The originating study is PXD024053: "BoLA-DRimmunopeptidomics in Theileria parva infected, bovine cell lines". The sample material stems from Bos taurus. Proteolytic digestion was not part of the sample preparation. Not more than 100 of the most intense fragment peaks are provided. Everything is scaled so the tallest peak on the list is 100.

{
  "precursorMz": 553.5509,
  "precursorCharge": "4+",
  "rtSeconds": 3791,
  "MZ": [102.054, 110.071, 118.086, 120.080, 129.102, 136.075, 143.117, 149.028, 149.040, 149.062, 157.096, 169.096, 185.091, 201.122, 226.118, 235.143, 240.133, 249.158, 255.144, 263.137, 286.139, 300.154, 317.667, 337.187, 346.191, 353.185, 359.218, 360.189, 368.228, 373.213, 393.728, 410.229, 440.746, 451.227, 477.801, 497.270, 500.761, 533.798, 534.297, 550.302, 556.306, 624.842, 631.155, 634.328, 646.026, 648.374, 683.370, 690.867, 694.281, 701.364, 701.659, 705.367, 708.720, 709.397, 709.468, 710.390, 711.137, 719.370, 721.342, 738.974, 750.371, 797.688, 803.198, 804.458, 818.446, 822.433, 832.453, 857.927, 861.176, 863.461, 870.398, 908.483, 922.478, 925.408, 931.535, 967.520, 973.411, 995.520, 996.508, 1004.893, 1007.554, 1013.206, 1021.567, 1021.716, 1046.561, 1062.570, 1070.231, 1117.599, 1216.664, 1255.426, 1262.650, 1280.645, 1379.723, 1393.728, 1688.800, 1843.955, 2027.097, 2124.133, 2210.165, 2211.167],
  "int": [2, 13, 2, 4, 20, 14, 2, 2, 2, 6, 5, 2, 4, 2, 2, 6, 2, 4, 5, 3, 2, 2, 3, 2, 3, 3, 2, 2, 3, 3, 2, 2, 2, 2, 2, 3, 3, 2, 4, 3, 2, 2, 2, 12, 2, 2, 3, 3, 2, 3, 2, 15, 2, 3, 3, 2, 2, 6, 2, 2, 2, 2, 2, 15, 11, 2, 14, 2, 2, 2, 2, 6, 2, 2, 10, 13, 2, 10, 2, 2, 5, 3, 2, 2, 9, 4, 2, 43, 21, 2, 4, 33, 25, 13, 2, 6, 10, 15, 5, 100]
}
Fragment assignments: 118.086 y1 +V, 255.144 y2 +H, 368.228 y3 +I, 497.270 y4 +E, 634.328 y5 +H, 317.667 y5++, 705.367 y6 +A, 353.185 y6++, 818.446 y7 +L, 931.535 y8 +I, 1046.561 y9 +D, 1117.599 y10 +A, 1216.664 y11 +V, 1379.723 y12 +Y, 2027.097 y17, 2124.133 y18 +P, 1062.570 y18++, 708.720 y18+++, 185.091 b2 +SP, 556.306 b5 +DKK, 719.370 b6 +Y, 360.189 b6++, 832.453 b7 +I, 995.520 b8 +Y, 1280.645 b11 +VAD, 1393.728 b12 +I, 1843.955 b16, 922.478 b16++, 240.133 y4-H2O++, 550.302 y10-H2O++, 701.364 b6-H2O, 157.096 a2, 804.458 a7, 967.520 a8, 2211.167 prec, 235.143 int YV-CO, 263.137 int YV, 286.139 int VAD, 300.154 int ADI, 451.227 int LAHE, 102.054 imm E, 110.071 imm H, 136.075 imm Y
Match: SPDKKYIYVADILAHEIHV
Certainty: 0.99
Molecular formula: C103H159N25O29
Monoisotopic mass: 2210.1736 Da
Explained intensity: 75%
Bonds covered: 16 of 18
Protein's organism: Bos taurus